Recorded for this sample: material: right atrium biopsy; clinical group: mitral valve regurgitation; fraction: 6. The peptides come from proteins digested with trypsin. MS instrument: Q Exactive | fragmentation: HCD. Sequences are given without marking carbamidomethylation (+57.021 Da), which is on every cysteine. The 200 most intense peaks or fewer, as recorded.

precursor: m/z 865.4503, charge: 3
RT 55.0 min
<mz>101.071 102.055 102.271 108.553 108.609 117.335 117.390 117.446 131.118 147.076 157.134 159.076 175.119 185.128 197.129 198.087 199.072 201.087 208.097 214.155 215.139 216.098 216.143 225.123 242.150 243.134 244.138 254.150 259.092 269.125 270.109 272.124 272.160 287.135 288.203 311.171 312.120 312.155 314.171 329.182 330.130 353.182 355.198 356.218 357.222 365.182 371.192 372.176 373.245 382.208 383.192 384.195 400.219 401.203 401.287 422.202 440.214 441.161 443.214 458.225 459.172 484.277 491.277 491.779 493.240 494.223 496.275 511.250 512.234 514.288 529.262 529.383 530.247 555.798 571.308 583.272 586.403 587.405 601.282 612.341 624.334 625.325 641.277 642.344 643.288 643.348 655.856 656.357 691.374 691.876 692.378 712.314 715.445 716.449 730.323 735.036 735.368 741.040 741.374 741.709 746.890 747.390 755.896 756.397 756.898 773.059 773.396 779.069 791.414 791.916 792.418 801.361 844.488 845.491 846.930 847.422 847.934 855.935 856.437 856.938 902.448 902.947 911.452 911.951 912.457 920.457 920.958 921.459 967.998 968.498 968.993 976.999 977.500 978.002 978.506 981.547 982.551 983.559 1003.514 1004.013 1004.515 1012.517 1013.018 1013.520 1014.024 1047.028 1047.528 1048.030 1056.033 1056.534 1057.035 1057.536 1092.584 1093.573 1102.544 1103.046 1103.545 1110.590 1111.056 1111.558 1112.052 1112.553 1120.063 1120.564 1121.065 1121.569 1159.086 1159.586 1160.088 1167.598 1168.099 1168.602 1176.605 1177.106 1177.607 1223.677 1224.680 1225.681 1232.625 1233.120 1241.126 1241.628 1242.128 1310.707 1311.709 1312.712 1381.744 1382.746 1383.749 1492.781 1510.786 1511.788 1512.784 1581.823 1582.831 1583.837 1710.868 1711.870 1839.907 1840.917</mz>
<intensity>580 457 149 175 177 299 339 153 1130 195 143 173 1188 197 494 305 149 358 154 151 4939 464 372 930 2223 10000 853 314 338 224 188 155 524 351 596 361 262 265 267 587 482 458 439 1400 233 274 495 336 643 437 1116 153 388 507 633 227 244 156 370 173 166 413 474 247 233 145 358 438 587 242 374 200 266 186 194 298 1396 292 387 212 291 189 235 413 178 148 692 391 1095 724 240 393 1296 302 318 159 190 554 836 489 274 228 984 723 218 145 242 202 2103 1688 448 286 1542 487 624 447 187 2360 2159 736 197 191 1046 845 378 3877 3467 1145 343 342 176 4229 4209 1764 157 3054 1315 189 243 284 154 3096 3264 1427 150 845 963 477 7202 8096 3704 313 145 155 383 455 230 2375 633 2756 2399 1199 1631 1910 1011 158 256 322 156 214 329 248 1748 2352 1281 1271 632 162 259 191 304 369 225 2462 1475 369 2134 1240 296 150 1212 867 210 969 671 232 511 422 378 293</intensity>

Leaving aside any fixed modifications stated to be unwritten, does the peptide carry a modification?
The answer is no.

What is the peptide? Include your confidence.
LELQSALEEAEASLEHEEGKILR, probability 99%

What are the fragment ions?
243.134 b2, 1056.534 y19^2 isotope, 1056.033 y19^2, 215.139 a2, 976.999 y17^2, 977.500 y17^2 isotope, 920.457 y16^2, 1057.035 y19^2 2nd isotope, 920.958 y16^2 isotope, 1013.018 y18^2 isotope, 1012.517 y18^2, 981.547 y8, 1111.558 y20-NH3^2, 1310.707 y11, 1112.052 y20-NH3^2 isotope, 1110.590 y9, 855.935 y15^2, 1177.106 y21^2 isotope, 242.150 int LQ, 856.437 y15^2 isotope, 1381.744 y12, 791.414 y14^2, 1120.564 y20^2 isotope, 978.002 y17^2 2nd isotope, 1176.605 y21^2, 791.916 y14^2 isotope, 1120.063 y20^2, 844.488 y7, 1311.709 y11 isotope, 1013.520 y18^2 2nd isotope, 356.218 b3, 586.403 y5, 982.551 y8 isotope, 715.445 y6, 1177.607 y21^2 2nd isotope, 1223.677 y10, 1382.746 y12 isotope, 1510.786 y13, 1112.553 y20-NH3^2 2nd isotope, 175.119 y1, 921.459 y16^2 2nd isotope, 691.374 y12^2, 911.452 y16-H2O^2, 1121.065 y20^2 2nd isotope, 755.896 y13^2, 1581.823 y14, 1047.528 y19-H2O^2 isotope, 225.123 b2-H2O, 1511.788 y13 isotope, 244.138 b2 isotope, 911.951 y16-H2O^2 isotope, 1047.028 y19-H2O^2, 856.938 y15^2 2nd isotope, 691.876 y12^2 isotope, 756.397 y13^2 isotope, 655.856 y11^2, 1582.831 y14 isotope, 401.287 y3, 1111.056 y20-H2O^2, 1224.680 y10 isotope, 846.930 y15-H2O^2, 288.203 y2, 329.182 int LQS, 101.071 immonium Q, 272.160 int SAL, 1710.868 y15, 401.203 int SALE, 371.192 int ELQ, 845.491 y7 isotope, 330.130 int EEA, 1048.030 y19-H2O^2 2nd isotope, 491.277 y8^2, 216.098 int QS, 353.182 int ELQ-H2O, 102.055 immonium E, 792.418 y14^2 2nd isotope, 1711.870 y15 isotope, 642.344 b6, 484.277 b4, 656.357 y11^2 isotope, 400.219 int LQSA, 912.457 y16-H2O^2 2nd isotope, 1839.907 y16, 216.143 a2 isotope, 443.214 int ALEE, 1241.628 y22^2 isotope, 1312.712 y11 2nd isotope, 311.171 int LQS-H2O, 201.087 int EA, 287.135 int QSA, 967.998 y17-H2O^2, 968.498 y17-H2O^2 isotope, 259.092 int EE, 372.176 int LEE, 1168.099 y21-H2O^2 isotope, 254.150 int SAL-H2O, 1057.536 y19^2 3rd isotope, 198.087 int QS-H2O, 1241.126 y22^2, 716.449 y6 isotope, 1383.749 y12 2nd isotope, 1840.917 y16 isotope, 587.405 y5 isotope, 624.334 b6-H2O, 1004.013 y18-H2O^2 isotope, 746.890 y13-H2O^2, 314.171 int ALE, 312.120 int EEA-H2O, 1168.602 y21-H2O^2 2nd isotope, 491.779 y8^2 isotope, 1003.514 y18-H2O^2, 692.378 y12^2 2nd isotope, 357.222 b3 isotope, 1583.837 y14 2nd isotope, 747.390 y13-H2O^2 isotope, 1242.128 y22^2 2nd isotope, 269.125 int QSA-H2O, 756.898 y13^2 2nd isotope, 1167.598 y21-H2O^2, 612.341 y10^2, 1512.784 y13 2nd isotope, 529.383 y4, 185.128 int AL, 571.308 b5, 625.325 b6-NH3, 983.559 y8 2nd isotope, 555.798 y9^2, 968.993 y17-H2O^2 2nd isotope, 159.076 int SA, 458.225 int ELQS, 459.172 int EEAE, 1225.681 y10 2nd isotope, 1121.569 y20^2 3rd isotope, 978.506 y17^2 3rd isotope, 272.124 int AEA, 1004.515 y18-H2O^2 2nd isotope, 214.155 int LQ-CO, 1014.024 y18^2 3rd isotope, 1492.781 y13-H2O, 643.348 b6 isotope, 1092.584 y9-H2O, 157.134 int AL-CO